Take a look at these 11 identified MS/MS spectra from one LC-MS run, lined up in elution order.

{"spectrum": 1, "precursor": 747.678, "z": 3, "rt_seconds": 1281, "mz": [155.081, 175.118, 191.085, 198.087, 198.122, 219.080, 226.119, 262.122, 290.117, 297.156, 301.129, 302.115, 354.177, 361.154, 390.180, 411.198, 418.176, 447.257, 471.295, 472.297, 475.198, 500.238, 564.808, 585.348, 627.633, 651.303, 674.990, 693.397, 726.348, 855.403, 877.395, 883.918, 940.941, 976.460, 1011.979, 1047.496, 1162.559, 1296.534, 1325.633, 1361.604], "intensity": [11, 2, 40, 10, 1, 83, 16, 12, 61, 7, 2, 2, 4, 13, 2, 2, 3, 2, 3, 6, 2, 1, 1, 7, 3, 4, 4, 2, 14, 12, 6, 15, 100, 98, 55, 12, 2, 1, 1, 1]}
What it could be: {"M[Oxidation]AAAGGGGGGGRYYGGGNEGGRAPK": "very likely, 90%"}
Peak identities: 155.081 [b2-CH4SO]; 191.085 [a2]; 219.080 [b2]; 226.119 [b3-CH4SO]; 262.122 [a3]; 290.117 [b3]; 297.156 [b4-CH4SO]; 354.177 [b5-CH4SO]; 361.154 [b4]; 390.180 [a5]; 411.198 [b6-CH4SO]; 418.176 [b5]; 475.198 [b6]; 585.348 [y6]; 674.990 [y23+++]; 726.348 [parent-CH4SO+++]; 855.403 [y18++]; 883.918 [y19++]; 940.941 [y21++]; 976.460 [y22++]; 1011.979 [y23++]; 1047.496 [y24++]; 1162.559 [y12]; 1325.633 [y13]

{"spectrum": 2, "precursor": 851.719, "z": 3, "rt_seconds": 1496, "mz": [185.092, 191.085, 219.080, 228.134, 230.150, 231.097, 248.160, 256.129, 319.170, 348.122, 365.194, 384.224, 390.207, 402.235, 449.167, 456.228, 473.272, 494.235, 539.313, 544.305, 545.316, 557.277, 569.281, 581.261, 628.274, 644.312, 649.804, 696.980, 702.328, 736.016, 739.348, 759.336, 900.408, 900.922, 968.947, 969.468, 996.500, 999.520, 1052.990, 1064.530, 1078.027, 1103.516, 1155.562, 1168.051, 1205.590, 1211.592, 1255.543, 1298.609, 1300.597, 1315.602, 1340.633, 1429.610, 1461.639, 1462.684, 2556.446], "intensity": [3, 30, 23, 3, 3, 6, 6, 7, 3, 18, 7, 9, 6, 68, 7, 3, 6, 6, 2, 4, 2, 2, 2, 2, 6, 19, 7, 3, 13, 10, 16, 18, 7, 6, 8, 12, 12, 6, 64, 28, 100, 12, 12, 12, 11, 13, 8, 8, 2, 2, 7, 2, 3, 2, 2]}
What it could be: {"SMETPAHDRTEPSNQLDSTHSGR": "near certain, 99%"}
Peak identities: 191.085 [a2]; 219.080 [b2]; 319.170 [y3]; 348.122 [b3]; 449.167 [b4]; 456.228 [y4]; 557.277 [y5]; 628.274 [b11++]; 644.312 [y6]; 649.804 [y12++]; 736.016 [y20+++]; 759.336 [y7]; 900.408 [y16++]; 968.947 [y17++]; 1052.990 [y19++]; 1103.516 [y20++]; 1168.051 [y21++]; 1255.543 [b11]; 1298.609 [y12]

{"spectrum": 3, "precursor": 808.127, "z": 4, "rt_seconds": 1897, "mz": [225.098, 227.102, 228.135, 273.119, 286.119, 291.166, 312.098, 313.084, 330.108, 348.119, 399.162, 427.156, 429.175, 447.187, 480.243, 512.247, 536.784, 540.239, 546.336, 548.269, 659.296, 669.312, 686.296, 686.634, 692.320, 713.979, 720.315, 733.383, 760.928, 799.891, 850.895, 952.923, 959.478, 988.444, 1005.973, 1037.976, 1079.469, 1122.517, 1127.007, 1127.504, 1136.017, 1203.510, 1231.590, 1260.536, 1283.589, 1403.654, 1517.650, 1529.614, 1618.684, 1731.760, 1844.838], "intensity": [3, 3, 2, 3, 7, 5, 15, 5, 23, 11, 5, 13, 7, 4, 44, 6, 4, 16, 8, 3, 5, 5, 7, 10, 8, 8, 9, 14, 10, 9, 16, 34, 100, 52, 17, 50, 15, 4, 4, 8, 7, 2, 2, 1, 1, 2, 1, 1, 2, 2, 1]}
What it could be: {"SDSHLGAYSAHKSENLEDDTLPEGKQESGK": "very likely, 90%"}
Peak identities: 225.098 [int(SH)]; 227.102 [int(PE)]; 228.135 [int(NL)]; 291.166 [y3]; 399.162 [a4]; 427.156 [b4]; 480.243 [y9++]; 512.247 [a5]; 536.784 [y10++]; 540.239 [b5]; 548.269 [y5]; 686.296 [b19+++]; 686.634 [b19+++ M+1]; 733.383 [y7]; 959.478 [y9]; 988.444 [y18++]; 1079.469 [b20++]; 1127.007 [b21-H2O++]; 1127.504 [b21-NH3++]; 1136.017 [b21++]; 1403.654 [y13]

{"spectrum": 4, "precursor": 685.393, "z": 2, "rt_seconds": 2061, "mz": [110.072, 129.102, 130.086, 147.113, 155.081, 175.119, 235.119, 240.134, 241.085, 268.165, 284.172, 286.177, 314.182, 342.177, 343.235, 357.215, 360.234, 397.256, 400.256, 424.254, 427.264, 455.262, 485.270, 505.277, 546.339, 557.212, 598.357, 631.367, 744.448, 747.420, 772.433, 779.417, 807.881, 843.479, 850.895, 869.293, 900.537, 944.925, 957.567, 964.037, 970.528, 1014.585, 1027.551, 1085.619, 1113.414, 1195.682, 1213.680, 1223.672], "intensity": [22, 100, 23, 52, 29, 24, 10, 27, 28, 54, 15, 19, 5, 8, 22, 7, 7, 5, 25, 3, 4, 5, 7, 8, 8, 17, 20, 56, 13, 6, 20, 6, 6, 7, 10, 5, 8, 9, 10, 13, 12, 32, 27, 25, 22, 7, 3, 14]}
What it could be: {"RTGLGLSSPTGPVK": "very likely, 90%"}
Peak identities: 129.102 [y1-H2O]; 130.086 [y1-NH3]; 147.113 [y1]; 343.235 [y3]; 400.256 [y4]; 505.277 [b11-H2O++]; 772.433 [b8]; 970.528 [b10]; 1027.551 [b11]; 1195.682 [y13-H2O]; 1213.680 [y13]; 1223.672 [b13]

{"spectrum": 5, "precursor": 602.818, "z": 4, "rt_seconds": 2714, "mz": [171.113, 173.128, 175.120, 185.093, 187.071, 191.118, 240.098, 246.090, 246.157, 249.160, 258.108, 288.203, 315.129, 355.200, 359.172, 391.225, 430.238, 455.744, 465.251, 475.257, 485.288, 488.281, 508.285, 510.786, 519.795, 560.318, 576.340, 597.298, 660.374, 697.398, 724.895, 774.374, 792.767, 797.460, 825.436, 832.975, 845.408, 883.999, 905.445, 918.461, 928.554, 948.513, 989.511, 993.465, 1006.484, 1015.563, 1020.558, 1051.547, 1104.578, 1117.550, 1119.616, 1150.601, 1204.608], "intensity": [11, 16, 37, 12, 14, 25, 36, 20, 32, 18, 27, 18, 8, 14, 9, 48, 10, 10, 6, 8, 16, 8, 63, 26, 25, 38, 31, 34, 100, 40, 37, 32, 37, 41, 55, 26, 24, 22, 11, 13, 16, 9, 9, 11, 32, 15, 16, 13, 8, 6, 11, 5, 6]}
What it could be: {"AGEQQETASLELLKEPPRAANR": "very likely, 90%"}
Peak identities: 175.120 [y1]; 240.098 [b3-H2O]; 258.108 [b3]; 315.129 [int(GEQ)]; 355.200 [int(KEP)]; 391.225 [y7++]; 455.744 [y8++]; 510.786 [y9-H2O++]; 519.795 [y9++]; 576.340 [y10++]; 697.398 [y12++]; 797.460 [y14++]; 832.975 [y15++]; 989.511 [b18++]; 1020.558 [y9-H2O]; 1051.547 [b20-H2O++]

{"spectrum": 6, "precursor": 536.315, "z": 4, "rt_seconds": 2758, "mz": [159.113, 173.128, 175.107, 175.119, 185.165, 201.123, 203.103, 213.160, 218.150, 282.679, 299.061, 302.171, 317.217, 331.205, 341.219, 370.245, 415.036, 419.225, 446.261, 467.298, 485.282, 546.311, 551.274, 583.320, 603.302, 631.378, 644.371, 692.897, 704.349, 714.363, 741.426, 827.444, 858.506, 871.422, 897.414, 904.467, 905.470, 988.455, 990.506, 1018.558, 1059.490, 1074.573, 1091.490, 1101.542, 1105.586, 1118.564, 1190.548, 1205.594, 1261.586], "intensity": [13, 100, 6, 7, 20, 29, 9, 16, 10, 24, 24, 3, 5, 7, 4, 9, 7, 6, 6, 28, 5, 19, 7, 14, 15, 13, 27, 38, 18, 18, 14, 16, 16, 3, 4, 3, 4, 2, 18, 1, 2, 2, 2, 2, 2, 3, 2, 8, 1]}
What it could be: {"KQLPPPPPPVPPPRPLMQR": "very likely, 90%"}
Peak identities: 175.119 [y1]; 282.679 [b5++]; 331.205 [b6++]; 370.245 [b3]; 467.298 [b4]; 546.311 [y9++]; 644.371 [y11++]; 692.897 [y12++]; 741.426 [y13++]
Likely interfering peptide: SLTTSQYLMHEVAK, charge 3, m/z 536.61; its peaks: 201.123 [b2]; 218.150 [y2]; 302.171 [b3]; 317.217 [y3]; 446.261 [y4]; 583.320 [y5]; 714.363 [y6]; 827.444 [y7]; 990.506 [y8]; 1118.564 [y9]; 1205.594 [y10]

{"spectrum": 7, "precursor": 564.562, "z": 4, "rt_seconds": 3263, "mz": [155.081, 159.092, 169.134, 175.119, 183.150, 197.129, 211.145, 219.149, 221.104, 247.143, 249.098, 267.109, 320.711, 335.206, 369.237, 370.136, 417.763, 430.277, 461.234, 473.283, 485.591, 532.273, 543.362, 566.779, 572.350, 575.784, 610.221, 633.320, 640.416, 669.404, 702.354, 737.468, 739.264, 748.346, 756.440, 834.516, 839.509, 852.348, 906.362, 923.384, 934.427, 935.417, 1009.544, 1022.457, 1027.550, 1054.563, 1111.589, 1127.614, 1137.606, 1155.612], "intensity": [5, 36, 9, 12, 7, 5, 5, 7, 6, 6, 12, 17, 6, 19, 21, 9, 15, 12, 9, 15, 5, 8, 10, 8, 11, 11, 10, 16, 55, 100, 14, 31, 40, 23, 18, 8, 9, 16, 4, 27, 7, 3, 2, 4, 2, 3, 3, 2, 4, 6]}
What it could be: {"EHGAAASERLQLGTPPPLLAAR": "very likely, 90%"}
Peak identities: 175.119 [y1]; 249.098 [b2-H2O]; 267.109 [b2]; 320.711 [y6++]; 369.237 [y7++]; 417.763 [y8++]; 430.277 [y4]; 543.362 [y5]; 566.779 [b11-H2O++]; 575.784 [b11++]; 640.416 [y6]; 702.354 [b14-H2O++]; 737.468 [y7]; 834.516 [y8]
Likely interfering peptide: DHDNQEIAVPVANLR, charge 3, m/z 564.29; its peaks: 473.283 [y4]; 572.350 [y5]; 610.221 [b5]; 669.404 [y6]; 739.264 [b6]; 839.509 [y8]; 852.348 [b7]; 923.384 [b8]; 1022.457 [b9]

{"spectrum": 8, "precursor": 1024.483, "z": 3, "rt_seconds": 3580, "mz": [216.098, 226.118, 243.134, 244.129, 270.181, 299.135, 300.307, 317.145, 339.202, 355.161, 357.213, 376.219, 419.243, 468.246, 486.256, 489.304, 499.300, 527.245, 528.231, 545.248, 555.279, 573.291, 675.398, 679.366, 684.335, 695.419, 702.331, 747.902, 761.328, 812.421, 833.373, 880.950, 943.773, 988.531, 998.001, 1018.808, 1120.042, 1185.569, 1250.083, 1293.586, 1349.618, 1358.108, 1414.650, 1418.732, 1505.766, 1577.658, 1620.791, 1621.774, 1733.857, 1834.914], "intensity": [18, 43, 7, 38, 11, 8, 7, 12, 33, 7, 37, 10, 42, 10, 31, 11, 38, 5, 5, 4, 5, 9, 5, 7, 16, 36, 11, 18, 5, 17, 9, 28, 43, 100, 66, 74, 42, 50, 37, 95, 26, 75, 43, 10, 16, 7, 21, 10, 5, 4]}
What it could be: {"DKLESEMEDAYHEHQANLLRQDLMR": "near certain, 99%"}
Peak identities: 226.118 [b2-H2O]; 243.134 [int(LE)]; 244.129 [b2]; 339.202 [b3-H2O]; 357.213 [b3]; 419.243 [y3]; 468.246 [b4-H2O]; 486.256 [b4]; 555.279 [b5-H2O]; 573.291 [b5]; 679.366 [y11++]; 702.331 [b6]; 747.902 [y12++]; 812.421 [y13++]; 833.373 [b7]; 880.950 [y14++]; 998.001 [y16++]; 1018.808 [parent-NH3+++]; 1120.042 [y18++]; 1185.569 [y19++]; 1250.083 [y20++]; 1293.586 [y21++]; 1349.618 [y22-NH3++]; 1358.108 [y22++]; 1414.650 [y23++]; 1577.658 [b13]

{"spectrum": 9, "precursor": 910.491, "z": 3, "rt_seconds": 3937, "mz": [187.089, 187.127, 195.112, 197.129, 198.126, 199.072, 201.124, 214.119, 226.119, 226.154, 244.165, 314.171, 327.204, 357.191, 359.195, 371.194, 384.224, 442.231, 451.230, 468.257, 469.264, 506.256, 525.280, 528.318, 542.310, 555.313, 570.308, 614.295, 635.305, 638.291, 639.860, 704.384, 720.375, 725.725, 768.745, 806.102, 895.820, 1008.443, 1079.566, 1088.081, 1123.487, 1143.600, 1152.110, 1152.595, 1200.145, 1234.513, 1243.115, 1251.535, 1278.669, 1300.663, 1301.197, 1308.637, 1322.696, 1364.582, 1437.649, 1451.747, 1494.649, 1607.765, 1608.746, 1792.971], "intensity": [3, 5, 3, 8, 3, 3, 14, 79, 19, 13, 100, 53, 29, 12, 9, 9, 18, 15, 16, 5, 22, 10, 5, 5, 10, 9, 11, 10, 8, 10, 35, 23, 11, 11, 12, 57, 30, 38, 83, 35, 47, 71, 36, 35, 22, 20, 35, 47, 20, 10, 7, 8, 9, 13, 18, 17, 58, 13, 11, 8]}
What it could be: {"LAEIGAPIQGSREELVERLQTYTR": "very likely, 90%"}
Peak identities: 226.119 [int(GAP)]; 314.171 [b3]; 371.194 [int(AEIG)]; 469.264 [y7++]; 555.313 [b6]; 639.860 [y10++]; 704.384 [y11++]; 806.102 [y21+++]; 1079.566 [y18-NH3++]; 1088.081 [y18++]; 1143.600 [y20-NH3++]; 1152.110 [y20++]; 1200.145 [y21-NH3++]; 1322.696 [b13]; 1451.747 [b14]

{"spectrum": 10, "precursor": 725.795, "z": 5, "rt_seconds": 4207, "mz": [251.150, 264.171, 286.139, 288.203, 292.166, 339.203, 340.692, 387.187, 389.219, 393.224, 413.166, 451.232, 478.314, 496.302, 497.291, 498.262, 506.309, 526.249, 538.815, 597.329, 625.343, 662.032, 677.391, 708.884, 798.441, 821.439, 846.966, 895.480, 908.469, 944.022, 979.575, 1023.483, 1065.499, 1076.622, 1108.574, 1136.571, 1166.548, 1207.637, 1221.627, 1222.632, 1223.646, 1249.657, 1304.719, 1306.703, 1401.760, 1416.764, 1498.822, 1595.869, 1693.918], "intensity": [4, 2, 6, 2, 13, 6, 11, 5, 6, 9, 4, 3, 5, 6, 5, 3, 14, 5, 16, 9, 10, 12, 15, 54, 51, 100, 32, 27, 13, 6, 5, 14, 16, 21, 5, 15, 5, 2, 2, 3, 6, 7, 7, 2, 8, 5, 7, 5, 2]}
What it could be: {"VGVHLLEPATRDGAPQPPPPPPPPMPLQLEAHLR": "very likely, 90%"}
Peak identities: 251.150 [int(HL)]; 288.203 [y2]; 292.166 [int(PPP)]; 339.203 [int(PLQ)]; 389.219 [int(PPPP)]; 393.224 [b4]; 451.232 [int(LEAH)]; 478.314 [a5]; 496.302 [y4]; 506.309 [b5]; 538.815 [y9++]; 597.329 [y16+++]; 625.343 [y5]; 662.032 [y18+++]; 708.884 [b14++]; 798.441 [y14++]; 821.439 [b16++]; 846.966 [y15++]; 944.022 [y17++]; 979.575 [y8]; 1076.622 [y9]; 1304.719 [y11]; 1401.760 [y12]; 1416.764 [b14]; 1498.822 [y13]; 1595.869 [y14]

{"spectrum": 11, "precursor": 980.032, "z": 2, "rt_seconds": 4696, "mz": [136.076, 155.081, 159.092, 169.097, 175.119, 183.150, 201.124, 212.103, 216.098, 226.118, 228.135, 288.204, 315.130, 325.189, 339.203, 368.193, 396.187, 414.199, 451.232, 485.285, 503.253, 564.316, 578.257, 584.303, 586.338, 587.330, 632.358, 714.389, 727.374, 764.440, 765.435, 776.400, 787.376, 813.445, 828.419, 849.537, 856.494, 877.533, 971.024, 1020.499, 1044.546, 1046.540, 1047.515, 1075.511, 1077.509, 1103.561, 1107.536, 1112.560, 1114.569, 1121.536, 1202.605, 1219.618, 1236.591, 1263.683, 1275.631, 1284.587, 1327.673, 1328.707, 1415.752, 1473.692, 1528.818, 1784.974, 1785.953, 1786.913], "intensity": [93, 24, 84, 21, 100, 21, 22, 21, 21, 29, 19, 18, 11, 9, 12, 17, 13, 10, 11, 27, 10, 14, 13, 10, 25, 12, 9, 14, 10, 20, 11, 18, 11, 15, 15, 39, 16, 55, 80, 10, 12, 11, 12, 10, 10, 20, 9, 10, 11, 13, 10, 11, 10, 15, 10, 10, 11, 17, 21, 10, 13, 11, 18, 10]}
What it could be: {"EQGVLSFWRGNLANVIR": "very likely, 90%"}
Peak identities: 159.092 [imm W]; 175.119 [y1]; 288.204 [y2]; 315.130 [b3]; 396.187 [b4-H2O]; 414.199 [b4]; 856.494 [y8]; 971.024 [parent-H2O++]; 1103.561 [b9]; 1415.752 [y12-NH3]

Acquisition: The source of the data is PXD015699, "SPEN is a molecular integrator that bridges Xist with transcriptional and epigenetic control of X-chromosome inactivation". The specimen is from Mus musculus. Conditions of this sample: material: nuclear extract; extract: GFP-trap immunoprecipitate. Proteins were subjected to digestion with trypsin. MS instrument: Q Exactive HF-X | fragmentation: HCD.